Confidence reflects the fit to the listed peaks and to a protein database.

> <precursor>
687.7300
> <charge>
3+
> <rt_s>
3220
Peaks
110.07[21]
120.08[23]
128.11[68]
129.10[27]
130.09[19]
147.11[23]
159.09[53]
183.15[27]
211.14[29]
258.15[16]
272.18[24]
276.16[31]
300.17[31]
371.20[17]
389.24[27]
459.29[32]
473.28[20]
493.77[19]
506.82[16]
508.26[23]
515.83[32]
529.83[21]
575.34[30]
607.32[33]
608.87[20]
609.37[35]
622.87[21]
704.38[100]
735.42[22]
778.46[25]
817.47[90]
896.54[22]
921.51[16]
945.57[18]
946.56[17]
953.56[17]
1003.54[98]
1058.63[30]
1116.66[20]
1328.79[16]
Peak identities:
147.11: y1 +K
276.16: y2 +E
389.24: y3 +I
575.34: y5 +SV
704.38: y6 +E
817.47: y7 +I
1003.54: y8 +W
1116.66: y9 +I
896.54: y15^2
953.56: y16^2 +N
371.20: b3 +[Acetyl]-LNT
508.26: b4 +H
607.32: b5 +V
735.42: b6 +K
945.57: b8 +PL
473.28: b8^2
1058.63: b9 +I
529.83: b9^2
622.87: b10^2 +W
129.10: y1-H2O
130.09: y1-NH3
258.15: y2-H2O
493.77: y8-NH3^2
128.11: a1
183.15: internal PL-CO
211.14: internal PL
272.18: internal IW-CO
300.17: internal IW
110.07: Imm-H
159.09: Imm-W
Proposed sequence: [Acetyl]-LNTHVKPLIWIESVIEK
P(correct): 99%
Error: +0.6 ppm; Bond coverage: 14 of 16; From protein: AP-1 complex subunit mu-1 (AP1M1, Q9BXS5); Location: 269-285; Organism: Homo sapiens

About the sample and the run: The sample comes from Homo sapiens. The digest was prepared with trypsin. Peptides were fragmented with HCD.